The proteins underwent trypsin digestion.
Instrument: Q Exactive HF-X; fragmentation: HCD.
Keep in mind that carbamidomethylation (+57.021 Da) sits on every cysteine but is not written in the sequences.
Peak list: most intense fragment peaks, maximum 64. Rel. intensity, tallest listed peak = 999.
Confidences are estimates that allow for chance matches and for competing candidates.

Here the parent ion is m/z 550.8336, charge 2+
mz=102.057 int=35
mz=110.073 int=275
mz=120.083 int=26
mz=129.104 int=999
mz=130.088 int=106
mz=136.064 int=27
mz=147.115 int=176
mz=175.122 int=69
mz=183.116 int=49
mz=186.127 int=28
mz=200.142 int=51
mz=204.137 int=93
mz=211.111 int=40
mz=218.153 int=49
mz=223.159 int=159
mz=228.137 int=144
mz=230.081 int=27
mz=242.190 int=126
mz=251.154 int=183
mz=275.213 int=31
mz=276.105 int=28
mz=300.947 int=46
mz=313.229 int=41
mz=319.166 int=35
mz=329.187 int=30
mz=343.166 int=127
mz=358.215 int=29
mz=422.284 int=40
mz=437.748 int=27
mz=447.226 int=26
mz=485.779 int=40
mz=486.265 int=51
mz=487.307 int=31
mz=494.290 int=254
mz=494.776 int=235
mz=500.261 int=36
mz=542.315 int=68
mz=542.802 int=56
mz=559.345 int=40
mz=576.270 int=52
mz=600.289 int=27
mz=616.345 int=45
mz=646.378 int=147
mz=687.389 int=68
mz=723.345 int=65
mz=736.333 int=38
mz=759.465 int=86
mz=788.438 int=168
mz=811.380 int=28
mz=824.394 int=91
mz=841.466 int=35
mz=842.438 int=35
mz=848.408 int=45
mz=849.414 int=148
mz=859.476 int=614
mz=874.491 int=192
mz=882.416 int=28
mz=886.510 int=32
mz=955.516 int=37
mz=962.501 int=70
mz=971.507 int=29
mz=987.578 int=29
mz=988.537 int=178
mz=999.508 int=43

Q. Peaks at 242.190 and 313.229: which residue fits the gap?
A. With a residue mass of 71.037, alanine (A) matches the gap of 71.039.

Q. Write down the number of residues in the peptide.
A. Number of residues: 10.

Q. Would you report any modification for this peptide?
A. No, nothing to report.

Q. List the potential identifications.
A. IKATAEQAIR (99%)

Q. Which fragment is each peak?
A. {"859.48": "y8", "494.29": "y9++", "788.44": "y7", "242.19": "b2", "175.12": "y1", "687.39": "y6", "542.32": "precursor-NH3++", "616.35": "y5", "313.23": "b3", "485.78": "y9-NH3++", "102.06": "imm E", "841.47": "y8-H2O", "487.31": "y4", "987.58": "y9"}
Probably mixed in: AGM(ox)TFEQDGK (2+), giving y1 147.12, y2 204.14, b3 276.11, y3 319.17, y4 447.23, y5 576.27, y6 723.35, y7 824.39